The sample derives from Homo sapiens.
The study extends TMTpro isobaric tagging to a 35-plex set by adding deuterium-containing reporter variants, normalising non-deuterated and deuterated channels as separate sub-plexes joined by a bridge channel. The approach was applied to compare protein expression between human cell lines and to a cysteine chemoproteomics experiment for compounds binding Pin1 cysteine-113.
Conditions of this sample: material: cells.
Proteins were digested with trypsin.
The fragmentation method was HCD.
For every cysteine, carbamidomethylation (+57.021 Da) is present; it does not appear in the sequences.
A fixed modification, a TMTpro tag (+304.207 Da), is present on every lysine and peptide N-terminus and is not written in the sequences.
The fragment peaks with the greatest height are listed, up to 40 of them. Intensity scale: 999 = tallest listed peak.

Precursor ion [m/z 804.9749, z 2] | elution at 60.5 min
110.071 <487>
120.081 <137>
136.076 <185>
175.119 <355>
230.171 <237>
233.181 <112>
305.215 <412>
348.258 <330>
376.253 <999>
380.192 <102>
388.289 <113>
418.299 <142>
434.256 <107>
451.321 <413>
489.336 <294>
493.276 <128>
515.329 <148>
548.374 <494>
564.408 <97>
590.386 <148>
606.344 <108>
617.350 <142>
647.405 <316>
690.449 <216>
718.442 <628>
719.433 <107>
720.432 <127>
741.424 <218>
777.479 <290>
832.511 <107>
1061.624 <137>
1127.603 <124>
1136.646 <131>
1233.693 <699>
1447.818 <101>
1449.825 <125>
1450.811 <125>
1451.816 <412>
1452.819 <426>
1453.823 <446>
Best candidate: APPNALPENLLR (prob. 90%)
Modifications: only the fixed ones; Elemental formula: C66[13C]7H122N18[15N]2O20; Theoretical neutral mass: 1607.9320 Da; Precursor mass error: +2.0 ppm; Matched intensity: 35%; Taxon: Homo sapiens; Precursor neutral mass: 1607.935 Da
Marked peaks: 175.119 y1, 305.215 cleaved tag, 348.258 a1, 376.253 b1, 380.192 int PPNA, 493.276 int PPNAL, 515.329 y4, 617.350 y11++, 741.424 y6, 1136.646 y10, 1233.693 y11